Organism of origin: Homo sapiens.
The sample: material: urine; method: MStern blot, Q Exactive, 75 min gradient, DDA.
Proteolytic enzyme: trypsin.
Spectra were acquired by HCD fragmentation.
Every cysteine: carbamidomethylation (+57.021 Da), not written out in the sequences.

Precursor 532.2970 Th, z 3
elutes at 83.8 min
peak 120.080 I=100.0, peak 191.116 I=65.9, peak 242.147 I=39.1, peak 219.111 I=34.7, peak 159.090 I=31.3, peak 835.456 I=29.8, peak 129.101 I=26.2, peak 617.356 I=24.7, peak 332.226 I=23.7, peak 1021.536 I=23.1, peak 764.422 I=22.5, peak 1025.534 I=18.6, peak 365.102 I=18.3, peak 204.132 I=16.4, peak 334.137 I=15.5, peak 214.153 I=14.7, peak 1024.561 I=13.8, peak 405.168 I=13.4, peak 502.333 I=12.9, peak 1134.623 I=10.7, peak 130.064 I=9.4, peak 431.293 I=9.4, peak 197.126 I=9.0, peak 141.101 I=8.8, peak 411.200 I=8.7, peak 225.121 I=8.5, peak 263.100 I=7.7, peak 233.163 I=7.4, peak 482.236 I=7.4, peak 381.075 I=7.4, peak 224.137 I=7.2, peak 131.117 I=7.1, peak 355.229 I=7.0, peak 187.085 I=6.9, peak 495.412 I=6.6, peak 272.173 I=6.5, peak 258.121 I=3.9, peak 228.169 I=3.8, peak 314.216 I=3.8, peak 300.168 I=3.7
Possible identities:
* AFIQLWAFDAVKGK selected as M+1, highly likely
Theoretical neutral mass: 1592.8715 Da; Explained intensity: 77%; Source protein: Protein AMBP (AMBP, P02760); Order taken from the database: A1-F2, I3-Q4, G13-K14
Explained peaks:
imm. F: 120.080
y1-H2O+: 129.101
imm. W: 159.090
a2+: 191.116
y2+: 204.132
IQ-CO internal: 214.153
b2+: 219.111
VK internal: 228.169
IQ internal: 242.147
WA internal: 258.121
FD internal: 263.100
LW-CO internal: 272.173
LW internal: 300.168
y3-H2O+: 314.216
y3+: 332.226
AFD internal: 334.137
IQL internal: 355.229
y4+: 431.293
y5+: 502.333
y6+: 617.356
y7+: 764.422
y8+: 835.456
y9+: 1021.536
y10+: 1134.623